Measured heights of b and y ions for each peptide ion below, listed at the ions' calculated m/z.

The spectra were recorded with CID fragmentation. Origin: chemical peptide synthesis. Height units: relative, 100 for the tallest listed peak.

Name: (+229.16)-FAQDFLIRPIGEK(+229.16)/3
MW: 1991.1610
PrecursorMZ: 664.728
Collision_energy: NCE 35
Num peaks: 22
253.163 1 y2++
376.276 9 y1
377.239 5 b1
386.742 3 y5++
448.276 6 b2
464.793 2 y6++
505.318 2 y2
521.335 2 y7++
562.340 9 y3
576.334 3 b3
577.877 3 y8++
610.853 32 b8++
651.411 100 y9++
675.424 2 y4
691.361 69 b4
708.924 4 y10++
744.432 1 b11++
772.477 36 y5
808.472 24 y12++
838.430 8 b5
951.514 9 b6
1064.598 3 b7

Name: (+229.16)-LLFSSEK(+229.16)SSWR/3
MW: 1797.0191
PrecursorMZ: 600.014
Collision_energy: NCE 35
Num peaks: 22
175.119 9 y1
343.254 39 b1
361.198 12 y2
446.764 68 y5++
448.230 7 y3
456.338 39 b2
511.285 8 y6++
535.262 11 y4
603.407 11 b3
632.389 65 b7++
671.851 36 y9++
675.905 32 b8++
690.439 13 b4
719.421 76 b9++
728.393 7 y10++
777.471 7 b5
812.461 100 b10++
892.520 5 y5
906.513 21 b6
1021.563 1 y6
1108.595 1 y7
1195.627 3 y8

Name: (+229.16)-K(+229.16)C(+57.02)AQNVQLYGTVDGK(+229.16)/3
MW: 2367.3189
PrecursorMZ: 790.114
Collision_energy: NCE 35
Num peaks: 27
376.276 2 y1
433.297 35 y2
473.781 4 b4++
530.802 19 b5++
548.324 23 y3
580.337 22 b6++
587.428 2 b1
644.366 90 b7++
647.393 14 y4
700.908 100 b8++
747.459 2 b2
748.440 12 y5
782.440 5 b9++
805.462 30 y6
810.950 18 b10++
818.496 1 b3
861.474 21 b11++
911.008 10 b12++
946.554 2 b4
968.525 60 y7
997.032 3 b14++
1060.597 3 b5
1081.609 12 y8
1159.666 5 b6
1209.668 5 y9
1287.724 3 b7
1400.808 3 b8

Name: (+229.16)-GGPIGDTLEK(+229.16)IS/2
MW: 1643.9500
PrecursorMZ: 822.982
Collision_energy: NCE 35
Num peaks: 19
287.192 3 b1
344.213 6 b2
441.266 1 b3
554.350 10 b4
576.392 18 y3
611.371 4 b5
705.434 7 y4
713.919 100 b10++
726.398 56 b6
770.461 89 b11++
827.446 2 b7
919.566 47 y6
940.530 5 b8
1034.593 5 y7
1069.573 18 b9
1091.615 17 y8
1204.699 1 y9
1301.751 6 y10
1358.773 4 y11

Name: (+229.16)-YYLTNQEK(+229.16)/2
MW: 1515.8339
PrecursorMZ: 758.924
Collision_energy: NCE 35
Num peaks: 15
376.276 57 y1
393.234 67 b1
505.318 32 y2
556.297 85 b2
562.811 2 y7++
633.377 27 y3
669.381 86 b3
747.420 38 y4
770.429 27 b4
848.468 96 y5
884.472 20 b5
961.552 75 y6
1012.530 28 b6
1124.615 100 y7
1141.573 51 b7

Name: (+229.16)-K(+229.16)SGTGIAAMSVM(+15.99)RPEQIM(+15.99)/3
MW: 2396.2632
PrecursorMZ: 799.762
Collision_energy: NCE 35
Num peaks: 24
416.768 7 b4++
445.279 21 b5++
501.821 57 b6++
537.340 100 b7++
572.858 100 b8++
633.291 21 y5
638.378 86 b9++
681.894 64 b10++
698.325 7 y12++
731.482 29 b3
789.392 14 y6
804.946 7 b12++
882.997 57 b13++
936.428 29 y7
996.045 21 b15++
1002.635 7 b6
1035.496 14 y8
1060.074 43 b16++
1073.672 7 b7
1116.616 57 b17++
1122.528 29 y9
1144.709 7 b8
1253.569 14 y10
1324.606 7 y11

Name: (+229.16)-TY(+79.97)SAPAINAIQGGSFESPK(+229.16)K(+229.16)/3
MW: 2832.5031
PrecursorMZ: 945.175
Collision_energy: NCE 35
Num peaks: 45
331.218 4 b1
367.270 3 y2++
376.276 18 y1
415.797 29 y3++
459.313 54 y4++
523.834 14 y5++
574.248 5 b2
597.368 11 y6++
640.884 12 y7++
661.280 16 b3
669.395 25 y8++
697.906 61 y9++
732.317 97 b4
733.534 30 y2
761.935 43 y10++
818.477 39 y11++
829.369 11 b5
830.586 78 y3
853.996 33 y12++
900.407 79 b6
911.017 51 y13++
917.618 82 y4
967.559 14 y14++
1013.491 53 b7
1046.661 38 y5
1051.604 100 y16++
1087.123 20 y17++
1127.534 25 b8
1130.639 14 y18++
1193.729 28 y6
1198.571 33 b9
1229.625 21 b19++
1252.154 9 y19++
1280.761 27 y7
1311.655 43 b10
1337.783 26 y8
1394.804 68 y9
1439.713 18 b11
1496.735 5 b12
1522.863 25 y10
1553.756 3 b13
1635.947 8 y11
1706.984 4 y12
1821.027 3 y13
1916.899 9 b16

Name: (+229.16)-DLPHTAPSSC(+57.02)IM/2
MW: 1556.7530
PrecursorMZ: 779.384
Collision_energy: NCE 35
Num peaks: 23
345.197 16 b1
423.173 2 y3
432.742 8 b6++
458.281 19 b2
481.269 3 b7++
510.205 2 y4
524.785 4 b8++
550.747 6 y10++
555.334 4 b3
568.301 5 b9++
648.316 32 b10++
692.393 24 b4
694.290 83 y6
704.858 37 b11++
765.327 14 y7
793.441 22 b5
864.478 100 b6
866.375 7 y8
1003.434 3 y9
1048.562 3 b8
1100.486 8 y10
1135.594 1 b9
1213.570 5 y11

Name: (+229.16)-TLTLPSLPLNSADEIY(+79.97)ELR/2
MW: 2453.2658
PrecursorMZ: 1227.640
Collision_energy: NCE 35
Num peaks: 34
417.246 2 y3
444.302 14 b2
545.350 47 b3
645.274 1 y10++
658.434 78 b4
660.275 7 y4
750.343 3 y12++
755.486 3 b5
773.359 10 y5
806.885 3 y13++
842.518 20 b6
898.927 3 y15++
902.402 5 y6
955.603 56 b7
1005.993 5 y17++
1017.429 9 y7
1052.655 3 b8
1062.535 5 y18++
1088.466 8 y8
1165.739 16 b9
1175.498 22 y9
1279.782 9 b10
1289.541 12 y10
1366.814 5 b11
1402.625 10 y11
1437.851 4 b12
1499.678 82 y12
1552.878 27 b13
1612.762 5 y13
1681.921 10 b14
1699.794 23 y14
1795.005 5 b15
1796.847 100 y15
1909.931 8 y16

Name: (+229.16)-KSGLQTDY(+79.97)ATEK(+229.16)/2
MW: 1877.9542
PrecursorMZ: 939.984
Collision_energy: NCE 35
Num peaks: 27
358.265 5 b1
376.276 47 y1
445.297 54 b2
502.319 12 b3
505.318 22 y2
601.786 2 b8++
606.366 20 y3
615.403 19 b4
637.305 2 b9++
677.403 28 y4
689.329 6 y9++
743.461 25 b5
752.350 9 b11++
761.355 7 y11++
844.509 28 b6
920.433 100 y5
959.536 93 b7
1035.460 16 y6
1136.507 23 y7
1202.566 12 b8
1264.566 2 y8
1273.603 12 b9
1374.650 4 b10
1377.650 12 y9
1434.672 77 y10
1503.693 23 b11
1521.703 11 y11